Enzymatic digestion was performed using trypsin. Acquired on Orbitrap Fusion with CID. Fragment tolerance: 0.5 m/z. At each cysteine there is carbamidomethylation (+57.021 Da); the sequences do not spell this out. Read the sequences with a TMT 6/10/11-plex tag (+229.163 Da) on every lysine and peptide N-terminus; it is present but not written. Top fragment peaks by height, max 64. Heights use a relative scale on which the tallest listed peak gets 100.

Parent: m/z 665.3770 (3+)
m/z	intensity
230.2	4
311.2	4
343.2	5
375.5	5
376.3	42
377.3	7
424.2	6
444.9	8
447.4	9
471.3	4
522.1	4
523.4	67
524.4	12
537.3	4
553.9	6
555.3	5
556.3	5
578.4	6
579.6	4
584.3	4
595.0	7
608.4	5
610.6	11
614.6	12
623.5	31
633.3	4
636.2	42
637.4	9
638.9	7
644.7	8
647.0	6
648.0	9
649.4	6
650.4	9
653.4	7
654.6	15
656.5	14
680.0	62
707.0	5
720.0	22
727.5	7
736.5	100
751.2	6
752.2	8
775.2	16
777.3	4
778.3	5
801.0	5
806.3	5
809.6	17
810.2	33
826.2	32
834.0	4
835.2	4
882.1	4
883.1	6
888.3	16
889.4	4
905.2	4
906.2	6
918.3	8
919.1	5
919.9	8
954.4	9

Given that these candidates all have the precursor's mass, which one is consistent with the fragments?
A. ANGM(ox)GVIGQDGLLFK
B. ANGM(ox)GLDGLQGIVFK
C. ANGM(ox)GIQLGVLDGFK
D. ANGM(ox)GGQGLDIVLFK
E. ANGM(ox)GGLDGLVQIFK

The answer is ANGM(ox)GVIGQDGLLFK, option A. Totals of matched b and y ions: 9 for A, 2 for B, 2 for C, 4 for D and 3 for E.

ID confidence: 99%
Annotation: y1 at 376.3; y2 at 523.4; y3 at 636.2; y5 at 806.3; y8²⁺ at 553.9; y9²⁺ at 610.6; b6 at 775.2; b7 at 888.3; b9²⁺ at 537.3; b11²⁺ at 623.5; b12²⁺ at 680.0; b13²⁺ at 736.5; b14²⁺ at 810.2; y1 M+1 at 377.3; y2 M+1 at 524.4; b7 M+1 at 889.4